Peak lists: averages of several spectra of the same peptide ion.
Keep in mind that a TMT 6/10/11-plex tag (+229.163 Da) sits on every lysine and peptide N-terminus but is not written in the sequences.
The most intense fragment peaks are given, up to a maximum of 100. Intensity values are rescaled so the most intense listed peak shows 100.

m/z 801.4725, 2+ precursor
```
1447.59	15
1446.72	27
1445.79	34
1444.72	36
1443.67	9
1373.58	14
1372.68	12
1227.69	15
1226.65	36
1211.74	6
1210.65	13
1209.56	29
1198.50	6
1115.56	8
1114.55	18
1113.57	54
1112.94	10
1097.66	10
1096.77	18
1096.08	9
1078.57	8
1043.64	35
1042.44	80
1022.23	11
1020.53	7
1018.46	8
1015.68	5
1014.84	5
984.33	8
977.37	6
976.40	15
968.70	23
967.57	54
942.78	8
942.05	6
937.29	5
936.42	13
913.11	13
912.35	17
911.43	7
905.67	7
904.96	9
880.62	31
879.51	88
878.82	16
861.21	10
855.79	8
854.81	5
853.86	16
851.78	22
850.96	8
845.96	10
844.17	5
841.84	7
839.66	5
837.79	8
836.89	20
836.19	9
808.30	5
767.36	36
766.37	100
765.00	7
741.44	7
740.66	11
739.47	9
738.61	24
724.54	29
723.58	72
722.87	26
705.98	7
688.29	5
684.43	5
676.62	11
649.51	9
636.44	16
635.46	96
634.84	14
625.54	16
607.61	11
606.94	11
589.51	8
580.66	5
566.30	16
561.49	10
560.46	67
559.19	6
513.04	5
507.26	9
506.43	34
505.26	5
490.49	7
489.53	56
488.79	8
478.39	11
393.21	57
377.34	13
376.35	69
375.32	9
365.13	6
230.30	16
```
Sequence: YLEMLYALK
Confidence in the match: very strong, 99%
Modified residues: only the fixed ones
Chemical formula: C71[13C]8H126N12[15N]2O18S
Calculated monoisotopic mass: 1600.9304 Da
Backbone bonds with an ion: 8 of 8
Source protein: Sucrose synthase 2 (SUS1, P49036)
Protein positions: 789-797
Taxon: Zea mays
Peak labels: a1 365.13, y1 376.35, y1 13C 377.34, b1 393.21, a2 478.39, y2 489.53, y2 13C 490.49, b2 506.43, b2 13C 507.26, y3 560.46, y3 13C 561.49, b3 635.46, b3 13C 636.44, y4 723.58, y4 13C 724.54, b4 766.37, b4 13C 767.36, b5 879.51, b5 13C 880.62, y6 967.57, y6 13C 968.70, b6 1042.44, b6 13C 1043.64, y7-H2O 1078.57, y7 1096.77, y7 13C 1097.66, b7 1113.57, b7 13C 1114.55, y8 1209.56, y8 13C 1210.65, b8 1226.65, b8 13C 1227.69

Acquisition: The origin of the sample is Zea mays. Fragmentation: CID. MS2 resolution: low (0.5 m/z tolerance).